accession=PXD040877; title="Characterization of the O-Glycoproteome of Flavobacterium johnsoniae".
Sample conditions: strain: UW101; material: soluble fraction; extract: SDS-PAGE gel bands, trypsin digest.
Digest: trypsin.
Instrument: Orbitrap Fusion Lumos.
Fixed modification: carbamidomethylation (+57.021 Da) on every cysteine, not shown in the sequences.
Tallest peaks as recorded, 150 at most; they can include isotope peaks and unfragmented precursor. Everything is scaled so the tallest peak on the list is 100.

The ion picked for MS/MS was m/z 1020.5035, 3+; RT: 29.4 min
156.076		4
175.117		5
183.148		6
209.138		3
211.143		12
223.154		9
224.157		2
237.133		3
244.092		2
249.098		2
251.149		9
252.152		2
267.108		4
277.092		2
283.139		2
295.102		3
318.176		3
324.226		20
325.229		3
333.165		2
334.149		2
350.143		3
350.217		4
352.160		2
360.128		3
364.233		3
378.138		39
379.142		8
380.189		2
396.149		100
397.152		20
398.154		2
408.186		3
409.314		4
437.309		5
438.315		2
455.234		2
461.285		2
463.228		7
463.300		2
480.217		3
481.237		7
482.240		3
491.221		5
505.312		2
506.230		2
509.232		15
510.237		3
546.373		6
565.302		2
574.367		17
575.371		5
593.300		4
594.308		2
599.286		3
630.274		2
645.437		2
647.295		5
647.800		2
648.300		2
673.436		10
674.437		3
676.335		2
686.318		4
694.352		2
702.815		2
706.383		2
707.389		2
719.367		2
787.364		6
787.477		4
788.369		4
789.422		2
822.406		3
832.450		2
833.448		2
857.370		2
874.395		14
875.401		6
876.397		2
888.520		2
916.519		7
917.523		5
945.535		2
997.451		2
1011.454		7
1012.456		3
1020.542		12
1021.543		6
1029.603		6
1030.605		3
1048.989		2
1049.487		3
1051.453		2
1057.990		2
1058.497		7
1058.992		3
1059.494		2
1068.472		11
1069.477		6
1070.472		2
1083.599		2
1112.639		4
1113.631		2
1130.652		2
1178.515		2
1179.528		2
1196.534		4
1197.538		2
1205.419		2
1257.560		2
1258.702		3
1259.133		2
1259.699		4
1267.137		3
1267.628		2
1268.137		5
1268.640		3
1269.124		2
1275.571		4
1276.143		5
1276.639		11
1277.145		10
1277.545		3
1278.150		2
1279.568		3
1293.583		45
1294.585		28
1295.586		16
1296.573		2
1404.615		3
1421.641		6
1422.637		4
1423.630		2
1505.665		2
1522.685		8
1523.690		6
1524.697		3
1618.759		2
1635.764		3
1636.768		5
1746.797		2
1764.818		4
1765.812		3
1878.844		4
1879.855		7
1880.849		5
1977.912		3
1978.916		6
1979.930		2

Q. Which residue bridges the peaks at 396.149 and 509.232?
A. The observed gap, 113.083, agrees with the residue mass of leucine or isoleucine (L/I), 113.084.

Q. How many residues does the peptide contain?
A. The peptide has 27 residues.

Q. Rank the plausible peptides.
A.
#1 EEHIPILIHVNELTQPQGHSTSGSHE(me)R (high)

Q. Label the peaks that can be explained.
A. 175.12: y1 | 183.15: IP-CO internal | 209.14: HV-CO internal | 211.14: IP internal | 223.15: HI-CO internal | 224.16: HI-CO internal+i | 237.13: HV internal | 244.09: NE internal | 249.10: EH-H2O internal | 251.15: HI internal | 252.15: HI internal+i | 267.11: EH internal | 283.14: PQG internal | 318.18: y2 | 324.23: IPI internal | 325.23: IPI internal+i | 350.22: IHV internal | 364.23: LIH internal | 378.14: b3-H2O | 379.14: b3-H2O+i | 380.19: EHI internal | 396.15: b3 | 397.15: b3+i | 398.15: b3+2i | 437.31: IPIL internal | 438.32: IPIL internal+i | 455.23: y3 | 461.29: HIPI internal | 463.30: LIHV internal | 480.22: HVNE internal | 481.24: a4 | 482.24: a4+i | 491.22: b4-H2O | 506.23: y9²⁺ | 509.23: b4 | 510.24: b4+i | 574.37: PILIH internal | 575.37: PILIH internal+i | 599.29: y5 | 647.30: y12²⁺ | 647.80: y12²⁺+i | 648.30: y12²⁺+2i | 673.44: PILIHV internal | 674.44: PILIHV internal+i | 686.32: y6 | 702.82: y13-NH3²⁺ | 719.37: b6 | 787.36: y7 | 788.37: y7+i | 832.45: b7 | 833.45: b7+i | 857.37: y8-NH3 | 874.40: y8 | 875.40: y8+i | 945.54: b8 | 1011.45: y9 | 1012.46: y9+i | 1048.99: y19-H2O²⁺ | 1049.49: y19-NH3²⁺ | 1051.45: y10-NH3 | 1057.99: y19²⁺ | 1068.47: y10 | 1069.48: y10+i | 1070.47: y10+2i | 1178.52: y11-H2O | 1179.53: y11-H2O+i | 1196.53: y11 | 1197.54: y11+i | 1267.14: y23-H2O²⁺ | 1267.63: y23-H2O²⁺+i | 1268.14: y23-H2O²⁺+2i | 1268.64: y23-H2O²⁺+3i | 1275.57: y12-H2O | 1276.14: y23²⁺ | 1276.64: y23²⁺+i | 1277.15: y23²⁺+2i | 1293.58: y12 | 1294.59: y12+i | 1295.59: y12+2i | 1404.62: y13-NH3 | 1421.64: y13 | 1422.64: y13+i | 1423.63: y13+2i | 1505.67: y14-NH3 | 1522.69: y14 | 1523.69: y14+i | 1524.70: y14+2i | 1618.76: y15-NH3 | 1635.76: y15 | 1746.80: y16-H2O | 1764.82: y16 | 1765.81: y16+i | 1878.84: y17 | 1879.86: y17+i | 1880.85: y17+2i | 1977.91: y18 | 1978.92: y18+i | 1979.93: y18+2i

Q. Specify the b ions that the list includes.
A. b3, b4, b6, b7 and b8.

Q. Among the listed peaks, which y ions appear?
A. y1, y2, y3, y5, y6, y7, y8, y9, y10, y11, y12, y13, y14, y15, y16, y17, y18, y19 and y23.

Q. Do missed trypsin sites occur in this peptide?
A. It has none.